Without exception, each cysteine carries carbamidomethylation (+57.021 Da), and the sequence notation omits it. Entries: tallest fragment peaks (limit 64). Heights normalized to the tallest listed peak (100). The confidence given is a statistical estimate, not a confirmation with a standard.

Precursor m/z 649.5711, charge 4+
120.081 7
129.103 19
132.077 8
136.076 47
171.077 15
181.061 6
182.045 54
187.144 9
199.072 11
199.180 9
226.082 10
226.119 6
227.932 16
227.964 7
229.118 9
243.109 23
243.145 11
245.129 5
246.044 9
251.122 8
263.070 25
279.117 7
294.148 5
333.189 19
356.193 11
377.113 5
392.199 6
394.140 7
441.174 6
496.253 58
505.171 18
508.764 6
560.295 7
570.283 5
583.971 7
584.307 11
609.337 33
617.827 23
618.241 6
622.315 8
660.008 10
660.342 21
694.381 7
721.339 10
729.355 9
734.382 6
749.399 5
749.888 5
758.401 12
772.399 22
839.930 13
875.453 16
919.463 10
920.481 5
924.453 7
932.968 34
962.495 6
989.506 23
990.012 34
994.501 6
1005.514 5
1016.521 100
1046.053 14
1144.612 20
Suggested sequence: DM[Oxidation]NQILDAYENKKPFYLYTGR (prob. 0.99)
Modified residues: oxidation on M2
Molecular formula: C117H175N29O36S
Calculated monoisotopic mass: 2594.2475 Da
Matched intensity: 70%
Protein's organism: Mus musculus
Peak annotations: 333.19 = y3, 496.25 = y4, 609.34 = y5, 772.40 = y6, 919.46 = y7, 1016.52 = y8, 508.76 = y8²⁺, 1144.61 = y9, 758.40 = y12²⁺, 839.93 = y13²⁺, 560.30 = y13³⁺, 875.45 = y14²⁺, 583.97 = y14³⁺, 932.97 = y15²⁺, 622.32 = y15³⁺, 989.51 = y16²⁺, 660.01 = y16³⁺, 1046.05 = y17²⁺, 263.07 = b2, 377.11 = b3, 505.17 = b4, 749.40 = y12-H2O²⁺, 749.89 = y12-NH3²⁺, 924.45 = y15-NH3²⁺, 199.07 = b2-CH4SO, 441.17 = b4-CH4SO, 229.12 = int(LD), 243.11 = int(NQ), 243.15 = int(NK), 245.13 = int(PF), 356.19 = int(NQI), 120.08 = immonium F, 136.08 = immonium Y, 584.31 = y14³⁺ isotope, 660.34 = y16³⁺ isotope, 990.01 = y16²⁺ isotope

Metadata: The study's record names Mus musculus and Heterocephalus glaber. The sample: extract: in-gel tryptic digest. Proteins were cut into peptides with trypsin. MS2 spectra: HCD, acquired on Orbitrap Exploris 480.